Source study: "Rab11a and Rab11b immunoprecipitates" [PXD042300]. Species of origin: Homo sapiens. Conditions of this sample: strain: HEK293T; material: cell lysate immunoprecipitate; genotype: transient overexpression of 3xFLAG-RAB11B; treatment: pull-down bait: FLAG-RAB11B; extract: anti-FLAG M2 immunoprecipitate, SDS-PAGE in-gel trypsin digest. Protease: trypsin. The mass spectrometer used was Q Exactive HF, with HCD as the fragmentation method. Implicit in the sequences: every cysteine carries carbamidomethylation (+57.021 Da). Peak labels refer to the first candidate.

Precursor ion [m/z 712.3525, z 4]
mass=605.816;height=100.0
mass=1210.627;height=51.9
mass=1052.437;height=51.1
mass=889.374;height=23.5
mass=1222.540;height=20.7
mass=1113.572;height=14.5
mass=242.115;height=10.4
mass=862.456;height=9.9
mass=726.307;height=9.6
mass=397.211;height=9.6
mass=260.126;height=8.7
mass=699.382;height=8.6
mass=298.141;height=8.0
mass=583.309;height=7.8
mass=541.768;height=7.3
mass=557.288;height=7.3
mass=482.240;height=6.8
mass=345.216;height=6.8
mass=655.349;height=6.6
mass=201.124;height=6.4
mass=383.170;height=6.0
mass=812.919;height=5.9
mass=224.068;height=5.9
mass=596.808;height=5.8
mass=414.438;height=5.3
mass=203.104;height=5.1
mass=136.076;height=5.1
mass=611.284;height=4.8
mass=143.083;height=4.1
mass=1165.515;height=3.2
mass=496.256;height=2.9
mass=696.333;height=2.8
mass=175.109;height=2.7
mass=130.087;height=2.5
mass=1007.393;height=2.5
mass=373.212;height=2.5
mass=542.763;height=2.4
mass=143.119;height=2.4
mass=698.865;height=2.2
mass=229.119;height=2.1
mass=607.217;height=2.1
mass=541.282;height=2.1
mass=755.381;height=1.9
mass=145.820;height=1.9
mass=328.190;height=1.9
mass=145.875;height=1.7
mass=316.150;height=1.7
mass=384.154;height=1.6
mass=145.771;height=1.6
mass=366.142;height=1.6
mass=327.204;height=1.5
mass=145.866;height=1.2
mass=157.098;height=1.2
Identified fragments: none made
Call: none found
Neutral mass: 2845.381 Da